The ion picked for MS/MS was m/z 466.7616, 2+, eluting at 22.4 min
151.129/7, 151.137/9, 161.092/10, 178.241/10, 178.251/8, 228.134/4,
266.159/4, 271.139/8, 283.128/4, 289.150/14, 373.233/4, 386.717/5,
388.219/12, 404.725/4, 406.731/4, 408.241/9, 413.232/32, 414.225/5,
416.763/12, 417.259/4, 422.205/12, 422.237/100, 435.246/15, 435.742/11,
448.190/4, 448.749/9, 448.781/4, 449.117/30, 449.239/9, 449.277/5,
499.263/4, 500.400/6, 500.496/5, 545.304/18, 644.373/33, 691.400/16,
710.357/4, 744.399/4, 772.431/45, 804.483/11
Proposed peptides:
* SRTSIVQAA | confident
Modifications: none
Theoretical neutral mass: 931.5087 Da
Mass error: -0.1 ppm
Intensity explained: 55%
Bonds covered: 4 of 8
From protein: PDZ and LIM domain protein 7 (PDLIM7, Q9NR12)
Fragment assignments:
151.129/7 = ?, 151.137/9 = ?, 161.092/10 = y(2), 178.241/10 = ?, 178.251/8 = ?, 228.134/4 = internal VQ,
266.159/4 = ?, 271.139/8 = y(3)-H2O, 283.128/4 = ?, 289.150/14 = y(3), 373.233/4 = ?, 386.717/5 = b(7)^2+,
388.219/12 = y(4), 404.725/4 = ?, 406.731/4 = ?, 408.241/9 = ?, 413.232/32 = b(8)-H2O^2+, 414.225/5 = ?,
416.763/12 = ?, 417.259/4 = ?, 422.205/12 = ?, 422.237/100 = b(8)^2+, 435.246/15 = ?, 435.742/11 = ?,
448.190/4 = ?, 448.749/9 = ?, 448.781/4 = ?, 449.117/30 = ?, 449.239/9 = ?, 449.277/5 = ?,
499.263/4 = ?, 500.400/6 = ?, 500.496/5 = ?, 545.304/18 = b(5), 644.373/33 = b(6), 691.400/16 = ?,
710.357/4 = ?, 744.399/4 = ?, 772.431/45 = b(7), 804.483/11 = ?

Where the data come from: Organism: Homo sapiens. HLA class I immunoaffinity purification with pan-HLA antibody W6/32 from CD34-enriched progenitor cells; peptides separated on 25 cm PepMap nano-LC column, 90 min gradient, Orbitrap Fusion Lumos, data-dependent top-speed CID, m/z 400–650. Sample details: material: CD34-enriched hematopoietic progenitor cells from mobilized blood; clinical group: benign (no hematological malignancy); extract: HLA class I peptides (W6/32 immunoaffinity); method: nano-LC-MS/MS, Orbitrap Fusion Lumos, CID, positive. A protease was not used on the sample before the peptides were measured. Ions fragmented via CID.